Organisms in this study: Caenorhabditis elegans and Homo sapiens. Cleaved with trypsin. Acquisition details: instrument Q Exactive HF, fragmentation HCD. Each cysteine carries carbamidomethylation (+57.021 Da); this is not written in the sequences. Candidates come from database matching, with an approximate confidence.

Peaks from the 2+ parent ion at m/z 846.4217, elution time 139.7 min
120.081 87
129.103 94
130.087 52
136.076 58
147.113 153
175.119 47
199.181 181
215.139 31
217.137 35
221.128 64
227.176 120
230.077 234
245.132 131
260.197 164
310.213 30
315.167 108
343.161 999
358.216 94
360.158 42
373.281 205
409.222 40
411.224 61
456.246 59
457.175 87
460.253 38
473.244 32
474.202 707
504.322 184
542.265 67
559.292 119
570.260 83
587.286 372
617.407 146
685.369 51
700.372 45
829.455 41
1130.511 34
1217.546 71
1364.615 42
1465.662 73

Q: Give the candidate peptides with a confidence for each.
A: IITFSNSEDYISFR (99%)

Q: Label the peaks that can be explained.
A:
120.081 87 imm F
129.103 94 ?
130.087 52 ?
136.076 58 imm Y
147.113 153 ?
175.119 47 y1
199.181 181 a2
215.139 31 ?
217.137 35 ?
221.128 64 ?
227.176 120 b2
230.077 234 ?
245.132 131 ?
260.197 164 ?
310.213 30 b3-H2O
315.167 108 ?
343.161 999 ?
358.216 94 ?
360.158 42 ?
373.281 205 ?
409.222 40 y3
411.224 61 ?
456.246 59 ?
457.175 87 ?
460.253 38 ?
473.244 32 ?
474.202 707 ?
504.322 184 ?
542.265 67 ?
559.292 119 ?
570.260 83 ?
587.286 372 ?
617.407 146 ?
685.369 51 y5
700.372 45 ?
829.455 41 ?
1130.511 34 y9
1217.546 71 y10
1364.615 42 y11
1465.662 73 y12

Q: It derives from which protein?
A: Brix domain-containing protein ZK795.3 (ZK795.3, O62518, Caenorhabditis elegans), residues 212 to 225.

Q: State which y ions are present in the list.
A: y1, y3, y5, y9, y10, y11 and y12.

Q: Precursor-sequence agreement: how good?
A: Theory gives m/z 846.4174; the error is then +5.1 ppm.

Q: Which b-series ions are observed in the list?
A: b2.